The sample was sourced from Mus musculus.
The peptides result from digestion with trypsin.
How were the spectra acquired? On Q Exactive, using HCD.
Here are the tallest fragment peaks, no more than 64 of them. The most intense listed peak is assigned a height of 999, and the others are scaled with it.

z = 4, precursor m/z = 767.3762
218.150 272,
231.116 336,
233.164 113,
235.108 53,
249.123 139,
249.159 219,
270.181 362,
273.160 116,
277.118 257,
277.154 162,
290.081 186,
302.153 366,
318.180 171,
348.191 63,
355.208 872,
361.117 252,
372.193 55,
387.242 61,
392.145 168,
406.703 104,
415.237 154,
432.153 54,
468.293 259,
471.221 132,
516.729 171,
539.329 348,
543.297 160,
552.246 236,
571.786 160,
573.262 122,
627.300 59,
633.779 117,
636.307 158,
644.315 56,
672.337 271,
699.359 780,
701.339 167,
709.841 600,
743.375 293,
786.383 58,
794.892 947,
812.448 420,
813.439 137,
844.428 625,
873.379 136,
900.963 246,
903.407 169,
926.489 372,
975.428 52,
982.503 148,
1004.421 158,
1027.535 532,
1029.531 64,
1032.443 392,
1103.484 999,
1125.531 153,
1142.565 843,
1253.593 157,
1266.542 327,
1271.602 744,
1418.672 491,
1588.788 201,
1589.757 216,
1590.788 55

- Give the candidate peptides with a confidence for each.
  VMALQEAC[Carbamidomethyl]EAYLVGLFEDTNLC[Carbamidomethyl]AIHAK
Est. probability: 99%

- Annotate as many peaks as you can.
  218.15 y2
231.12 b2
235.11 int AY
249.12 int FE-CO
249.16 int YL-CO
270.18 int LVG
277.12 int FE
277.15 int YL
290.08 int C[Carbamidomethyl]E
302.15 b3
318.18 int GLF
348.19 int AYL
355.21 y3
361.12 int EAC[Carbamidomethyl]
387.24 a4
392.15 int FED
415.24 b4
432.15 int AC[Carbamidomethyl]EA
468.29 y4
539.33 y5
543.30 b5
571.79 y10(2+)
627.30 y11-H2O(2+)
636.31 y11(2+)
672.34 b6
699.36 y6
709.84 y12(2+)
743.38 b7
786.38 y14-NH3(2+)
794.89 y14(2+)
812.45 y7
844.43 y15(2+)
900.96 y16(2+)
903.41 b8
926.49 y8
982.50 y17(2+)
1027.54 y9
1032.44 b9
1103.48 b10
1125.53 y10-NH3
1142.57 y10
1253.59 y11-H2O
1266.54 b11
1271.60 y11
1418.67 y12
1588.79 y14